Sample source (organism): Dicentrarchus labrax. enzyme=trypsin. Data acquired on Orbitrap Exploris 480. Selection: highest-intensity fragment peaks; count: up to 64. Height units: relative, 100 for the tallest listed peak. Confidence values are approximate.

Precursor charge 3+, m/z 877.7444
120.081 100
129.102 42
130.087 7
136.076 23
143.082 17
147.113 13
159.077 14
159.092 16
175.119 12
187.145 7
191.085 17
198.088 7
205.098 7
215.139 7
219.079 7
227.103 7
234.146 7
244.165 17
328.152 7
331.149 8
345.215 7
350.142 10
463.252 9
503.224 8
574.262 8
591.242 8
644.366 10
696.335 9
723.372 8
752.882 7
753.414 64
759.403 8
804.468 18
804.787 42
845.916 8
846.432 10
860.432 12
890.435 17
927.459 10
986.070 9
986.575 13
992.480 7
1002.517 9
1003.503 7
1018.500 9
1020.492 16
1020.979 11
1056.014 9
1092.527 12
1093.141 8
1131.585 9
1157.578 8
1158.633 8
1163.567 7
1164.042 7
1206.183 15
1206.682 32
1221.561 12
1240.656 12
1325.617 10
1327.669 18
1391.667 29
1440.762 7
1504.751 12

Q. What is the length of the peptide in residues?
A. 24 residues long.

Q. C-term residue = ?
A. K (lysine).

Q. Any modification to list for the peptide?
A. Yes - oxidation on M20.

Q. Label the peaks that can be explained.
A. 120.081 = immonium F, 129.102 = y1-H2O, 1391.667 = y12, 136.076 = immonium Y, 1327.669 = y12-CH4SO, 159.092 = immonium W, 1020.492 = y17 2+, 159.077 = b2, 147.113 = y1, 1504.751 = y13, 1092.527 = y9, 860.432 = y7, 1221.561 = y10, 927.459 = y15 2+, 1056.014 = y18 2+, 463.252 = y4, 696.335 = y12 2+, 845.916 = y14 2+, 723.372 = y6, 574.262 = b7-H2O, 503.224 = b6-H2O, 1440.762 = y13-CH4SO, 752.882 = y13 2+, 234.146 = y2, 130.087 = y1-NH3

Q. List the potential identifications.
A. TGFGSAAGEYWLGLETMHLM[+15.9949]TQSK - near certain, 99%

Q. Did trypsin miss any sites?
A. It has none.